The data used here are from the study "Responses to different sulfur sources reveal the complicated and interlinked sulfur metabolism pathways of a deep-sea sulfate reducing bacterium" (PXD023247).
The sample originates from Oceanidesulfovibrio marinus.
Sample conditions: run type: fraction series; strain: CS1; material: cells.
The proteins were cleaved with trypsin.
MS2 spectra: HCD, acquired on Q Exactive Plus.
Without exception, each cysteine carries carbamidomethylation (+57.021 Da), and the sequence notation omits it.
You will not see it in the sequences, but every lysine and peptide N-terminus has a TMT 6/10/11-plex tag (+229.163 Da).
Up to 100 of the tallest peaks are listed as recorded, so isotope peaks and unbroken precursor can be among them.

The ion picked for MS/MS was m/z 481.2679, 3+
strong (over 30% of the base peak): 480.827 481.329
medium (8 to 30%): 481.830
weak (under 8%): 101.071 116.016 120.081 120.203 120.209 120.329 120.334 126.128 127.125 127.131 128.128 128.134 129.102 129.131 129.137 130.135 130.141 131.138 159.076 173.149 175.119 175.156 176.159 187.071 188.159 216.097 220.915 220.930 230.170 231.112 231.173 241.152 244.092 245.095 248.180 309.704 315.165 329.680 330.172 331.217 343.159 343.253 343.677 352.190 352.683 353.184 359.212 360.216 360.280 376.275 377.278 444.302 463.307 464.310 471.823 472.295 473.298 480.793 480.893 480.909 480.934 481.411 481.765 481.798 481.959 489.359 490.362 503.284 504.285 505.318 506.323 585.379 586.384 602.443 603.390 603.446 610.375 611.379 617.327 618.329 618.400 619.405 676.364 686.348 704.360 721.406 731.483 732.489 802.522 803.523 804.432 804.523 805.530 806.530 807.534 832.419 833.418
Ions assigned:
- 376.28: y1 +K
- 463.31: y2 +S
- 610.38: y3 +F
- 343.25: b1 +L
- 503.28: b2 +C
- 617.33: b3 +N
- 704.36: b4 +S
- 832.42: b5 +Q
- 721.41: y4-NH3
- 686.35: b4-H2O
- 676.36: a4
- 101.07: Imm-Q
- 120.08: Imm-F
- 230.17: whole tag
- 126.13: reporter
- 127.13: reporter
- 127.13: reporter
- 128.13: reporter
- 128.13: reporter
- 129.13: reporter
- 129.14: reporter
- 130.14: reporter
- 130.14: reporter
- 131.14: reporter
- 231.17: whole tag isotope
- 377.28: y1 isotope
- 464.31: y2 isotope
- 504.29: b2 isotope
- 611.38: y3 isotope
- 618.33: b3 isotope
- 833.42: b5 isotope
Rank 1: LCNSQFSK
ID confidence: 0.99
Alternative assignments: none found
Modifications: only the fixed ones
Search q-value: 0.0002
Protein match: Ribose-phosphate pyrophosphokinase (prs, A0A6P1ZM53)
Protein positions: 259-266
Order not shown by the fragments: none